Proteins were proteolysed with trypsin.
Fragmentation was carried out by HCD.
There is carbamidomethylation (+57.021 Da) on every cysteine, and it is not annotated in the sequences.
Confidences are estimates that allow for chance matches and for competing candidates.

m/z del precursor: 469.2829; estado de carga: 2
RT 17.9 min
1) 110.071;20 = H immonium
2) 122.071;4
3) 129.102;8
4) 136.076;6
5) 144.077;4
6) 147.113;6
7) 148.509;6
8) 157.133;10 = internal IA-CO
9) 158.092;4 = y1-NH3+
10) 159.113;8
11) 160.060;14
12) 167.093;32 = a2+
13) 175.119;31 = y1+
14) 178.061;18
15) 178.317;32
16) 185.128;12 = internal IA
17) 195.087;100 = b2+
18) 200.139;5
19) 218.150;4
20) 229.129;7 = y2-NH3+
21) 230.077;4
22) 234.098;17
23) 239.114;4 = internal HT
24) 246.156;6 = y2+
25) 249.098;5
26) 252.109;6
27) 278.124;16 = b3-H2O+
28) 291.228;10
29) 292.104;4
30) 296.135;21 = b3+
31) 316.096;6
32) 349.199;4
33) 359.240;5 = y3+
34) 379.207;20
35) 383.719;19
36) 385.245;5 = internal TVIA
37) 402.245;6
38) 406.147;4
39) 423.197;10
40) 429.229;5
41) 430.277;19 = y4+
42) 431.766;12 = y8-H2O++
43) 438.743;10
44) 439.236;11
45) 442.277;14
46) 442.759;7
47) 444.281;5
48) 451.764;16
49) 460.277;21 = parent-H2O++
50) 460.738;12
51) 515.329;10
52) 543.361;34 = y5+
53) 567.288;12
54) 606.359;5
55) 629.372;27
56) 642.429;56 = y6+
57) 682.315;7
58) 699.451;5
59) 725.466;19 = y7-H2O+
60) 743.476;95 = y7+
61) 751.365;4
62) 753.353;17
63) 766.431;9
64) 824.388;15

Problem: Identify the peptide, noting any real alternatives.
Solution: GHTVIAIAR (very high)

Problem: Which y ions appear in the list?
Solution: y1, y2, y3, y4, y5, y6 and y7.

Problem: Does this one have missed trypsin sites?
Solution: Zero missed sites.

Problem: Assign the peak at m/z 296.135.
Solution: The ion b3+ gives the peak at m/z 296.135; it corresponds to the first 3 residues (GHT), charge 1+.